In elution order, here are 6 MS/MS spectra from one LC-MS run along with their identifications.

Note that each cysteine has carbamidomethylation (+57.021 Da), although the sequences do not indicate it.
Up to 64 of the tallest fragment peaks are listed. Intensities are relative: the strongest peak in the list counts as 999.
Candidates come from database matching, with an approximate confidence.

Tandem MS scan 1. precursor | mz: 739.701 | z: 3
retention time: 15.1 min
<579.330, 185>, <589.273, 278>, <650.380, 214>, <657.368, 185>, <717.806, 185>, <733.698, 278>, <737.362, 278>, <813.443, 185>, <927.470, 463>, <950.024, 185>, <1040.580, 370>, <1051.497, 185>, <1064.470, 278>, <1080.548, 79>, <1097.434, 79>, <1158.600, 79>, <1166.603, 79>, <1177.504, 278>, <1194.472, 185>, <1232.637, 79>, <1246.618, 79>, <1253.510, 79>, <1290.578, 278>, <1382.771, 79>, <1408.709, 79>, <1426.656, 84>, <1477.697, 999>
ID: GSSSSDGKETQLINYPLHQR
Chance of being right: 90%
PTMs: none | Calculated mass: 2216.0822 Da | Share of listed intensity explained: 38% | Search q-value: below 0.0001 | Residues whose order the peaks leave open: S2-E9, T10-Q11, P16-R20
Fragment annotation: 927.470 (y7), 1040.580 (y8), 589.273 (b12 2+), 733.698 (parent-H2O 3+), 1064.470 (b11), 650.380 (y5), 813.443 (y6), 1080.548 (y19 2+), 1382.771 (y11)

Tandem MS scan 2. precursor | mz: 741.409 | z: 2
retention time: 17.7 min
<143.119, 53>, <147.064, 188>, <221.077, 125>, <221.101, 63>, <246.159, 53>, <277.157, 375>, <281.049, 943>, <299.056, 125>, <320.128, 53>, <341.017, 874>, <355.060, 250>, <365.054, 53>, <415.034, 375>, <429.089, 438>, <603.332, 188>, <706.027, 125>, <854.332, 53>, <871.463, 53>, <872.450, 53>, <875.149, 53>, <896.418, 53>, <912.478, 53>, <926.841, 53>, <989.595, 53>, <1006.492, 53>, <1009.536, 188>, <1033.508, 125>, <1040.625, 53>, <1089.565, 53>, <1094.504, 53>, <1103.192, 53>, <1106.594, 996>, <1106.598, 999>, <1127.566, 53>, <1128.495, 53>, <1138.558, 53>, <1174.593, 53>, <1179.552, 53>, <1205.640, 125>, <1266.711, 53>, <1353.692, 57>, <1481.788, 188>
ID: LYVPPVQQGEPVR
Chance of being right: 90%
PTMs: none | Calculated mass: 1480.8038 Da | Share of listed intensity explained: 25% | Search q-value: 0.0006 | Residues whose order the peaks leave open: L1-Y2, V6-R13
Fragment annotation: 1106.594 (y10), 277.157 (b2), 603.332 (y11 2+), 1009.536 (y9), 1205.640 (y11), 912.478 (y8), 1089.565 (y10-NH3)

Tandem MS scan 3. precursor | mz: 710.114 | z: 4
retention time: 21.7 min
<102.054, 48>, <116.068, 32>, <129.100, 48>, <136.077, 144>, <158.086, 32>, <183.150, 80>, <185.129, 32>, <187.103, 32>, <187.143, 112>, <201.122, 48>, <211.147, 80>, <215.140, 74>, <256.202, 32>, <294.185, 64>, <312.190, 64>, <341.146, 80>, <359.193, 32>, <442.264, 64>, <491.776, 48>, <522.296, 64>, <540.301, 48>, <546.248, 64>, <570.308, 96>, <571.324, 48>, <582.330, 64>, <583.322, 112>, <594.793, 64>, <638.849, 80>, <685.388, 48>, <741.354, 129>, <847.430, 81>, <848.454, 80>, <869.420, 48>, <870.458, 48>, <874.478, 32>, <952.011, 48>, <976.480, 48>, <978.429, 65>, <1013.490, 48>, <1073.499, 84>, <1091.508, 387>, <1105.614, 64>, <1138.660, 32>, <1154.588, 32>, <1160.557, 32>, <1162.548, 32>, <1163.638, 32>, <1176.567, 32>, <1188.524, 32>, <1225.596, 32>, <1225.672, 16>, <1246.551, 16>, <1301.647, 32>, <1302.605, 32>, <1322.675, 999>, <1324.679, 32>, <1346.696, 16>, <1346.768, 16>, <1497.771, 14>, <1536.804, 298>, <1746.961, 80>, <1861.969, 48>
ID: IKEAQNYEDPITIPAGDIKGNPYYK
Chance of being right: 90%
PTMs: none | Calculated mass: 2836.4283 Da | Share of listed intensity explained: 61% | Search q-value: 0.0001 | Residues whose order the peaks leave open: I1-A4, Q5-Y7, P10-I11, T12-I13, P14-A15, G16-D17, I18-K19, G20-K25
Fragment annotation: 1322.675 (y12), 1091.508 (b9), 1536.804 (y14), 136.077 (imm Y), 741.354 (y6), 187.143 (internal IT-CO), 1073.499 (b9-H2O), 847.430 (b7), 341.146 (internal PAGD), 1746.961 (y16), 215.140 (internal IT), 312.190 (internal PIT), 442.264 (b4), 546.248 (b9 2+), 102.054 (imm E), 491.776 (y8 2+), 976.480 (b8), 1861.969 (y17), 1154.588 (y10), 1225.596 (y22-NH3 2+), 1301.647 (b11), 1497.771 (b13-H2O)

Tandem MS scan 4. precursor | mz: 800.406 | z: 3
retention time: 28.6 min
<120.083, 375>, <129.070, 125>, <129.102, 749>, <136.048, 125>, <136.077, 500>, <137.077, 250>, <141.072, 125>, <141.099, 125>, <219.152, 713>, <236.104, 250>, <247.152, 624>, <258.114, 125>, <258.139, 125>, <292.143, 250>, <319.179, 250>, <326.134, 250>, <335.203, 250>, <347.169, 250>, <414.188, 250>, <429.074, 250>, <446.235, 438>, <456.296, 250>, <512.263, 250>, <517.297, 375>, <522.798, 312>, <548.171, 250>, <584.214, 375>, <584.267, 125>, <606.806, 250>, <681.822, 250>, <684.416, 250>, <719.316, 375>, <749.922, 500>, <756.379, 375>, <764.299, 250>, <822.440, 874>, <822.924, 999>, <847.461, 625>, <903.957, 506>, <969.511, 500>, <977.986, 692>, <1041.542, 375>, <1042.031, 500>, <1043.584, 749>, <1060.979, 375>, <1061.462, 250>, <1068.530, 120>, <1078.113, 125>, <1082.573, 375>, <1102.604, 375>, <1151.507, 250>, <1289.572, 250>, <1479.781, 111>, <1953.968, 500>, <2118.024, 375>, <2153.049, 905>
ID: FVAQFYPMNDKQTQAILDAAK
Chance of being right: 90%
PTMs: none | Calculated mass: 2398.1991 Da | Share of listed intensity explained: 35% | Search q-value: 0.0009 | Residues whose order the peaks leave open: F1-V2, A3-Q4, P7-I16, L17-K21
Fragment annotation: 2153.049 (y19), 822.440 (y15 2+), 129.102 (y1-H2O), 219.152 (a2), 903.957 (y16 2+), 136.077 (imm Y), 1953.968 (y17), 446.235 (b4), 120.083 (imm F), 517.297 (y5), 756.379 (b6), 1041.542 (y10-NH3), 347.169 (internal AQF), 1068.530 (y19-NH3 2+)

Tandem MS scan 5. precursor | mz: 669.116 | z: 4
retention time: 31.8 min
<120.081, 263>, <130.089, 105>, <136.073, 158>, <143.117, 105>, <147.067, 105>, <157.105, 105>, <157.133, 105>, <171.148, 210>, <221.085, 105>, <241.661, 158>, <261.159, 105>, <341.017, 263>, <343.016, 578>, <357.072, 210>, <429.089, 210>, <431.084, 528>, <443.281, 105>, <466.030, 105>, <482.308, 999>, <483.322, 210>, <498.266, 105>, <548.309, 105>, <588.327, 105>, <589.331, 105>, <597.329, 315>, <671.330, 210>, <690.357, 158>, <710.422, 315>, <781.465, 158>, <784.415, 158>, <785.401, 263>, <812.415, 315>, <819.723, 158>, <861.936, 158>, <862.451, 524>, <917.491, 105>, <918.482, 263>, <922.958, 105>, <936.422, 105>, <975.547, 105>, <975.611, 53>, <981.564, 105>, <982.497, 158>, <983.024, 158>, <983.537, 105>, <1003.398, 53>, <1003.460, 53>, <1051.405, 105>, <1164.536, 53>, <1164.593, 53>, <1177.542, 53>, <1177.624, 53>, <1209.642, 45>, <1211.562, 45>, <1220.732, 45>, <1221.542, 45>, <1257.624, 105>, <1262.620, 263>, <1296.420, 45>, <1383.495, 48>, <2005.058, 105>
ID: IFSLPKPDDTHQLMVLQIDPPLR
Chance of being right: 90%
PTMs: none | Calculated mass: 2672.4360 Da | Share of listed intensity explained: 31% | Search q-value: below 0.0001 | Residues whose order the peaks leave open: I1-F2, S3-Q12, P20-R23
Fragment annotation: 482.308 (y4), 597.329 (y5), 710.422 (y6), 812.415 (b14 2+), 918.482 (b16 2+), 120.081 (imm F), 241.661 (y4 2+), 690.357 (b12 2+), 861.936 (b15 2+), 261.159 (b2), 498.266 (b13 3+)

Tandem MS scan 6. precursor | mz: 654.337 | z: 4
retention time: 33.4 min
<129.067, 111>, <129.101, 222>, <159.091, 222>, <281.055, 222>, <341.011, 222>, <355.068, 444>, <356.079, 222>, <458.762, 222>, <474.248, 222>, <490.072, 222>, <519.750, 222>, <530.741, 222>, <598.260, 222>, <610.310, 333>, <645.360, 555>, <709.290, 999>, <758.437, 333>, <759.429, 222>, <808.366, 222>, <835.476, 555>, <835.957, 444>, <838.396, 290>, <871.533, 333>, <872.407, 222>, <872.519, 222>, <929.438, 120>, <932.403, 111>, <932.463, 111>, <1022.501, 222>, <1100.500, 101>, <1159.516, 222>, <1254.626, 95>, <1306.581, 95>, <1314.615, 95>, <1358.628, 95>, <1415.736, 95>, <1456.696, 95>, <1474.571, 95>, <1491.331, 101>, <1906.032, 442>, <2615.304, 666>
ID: AGGEAHADVHDVAKDAQAIIDNVIGK
Chance of being right: 90%
PTMs: none | Calculated mass: 2613.3147 Da | Share of listed intensity explained: 41% | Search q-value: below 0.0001 | Residues whose order the peaks leave open: A1-G2, G3-D8, D11-V12, A13-K14, D15-A18, D21-K26
Fragment annotation: 709.290 (b8), 645.360 (y6), 835.476 (y16 2+), 1906.032 (y18), 758.437 (y7), 871.533 (y8), 129.101 (y1-H2O), 808.366 (b9), 872.407 (b18 2+), 1159.516 (b12), 129.067 (b2), 1358.628 (b14)

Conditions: Recorded for this sample: organism: Schwanniomyces etchellsii; strain: CECT 11406; material: yeast cells. Digest: trypsin. Run on TripleTOF 6600+.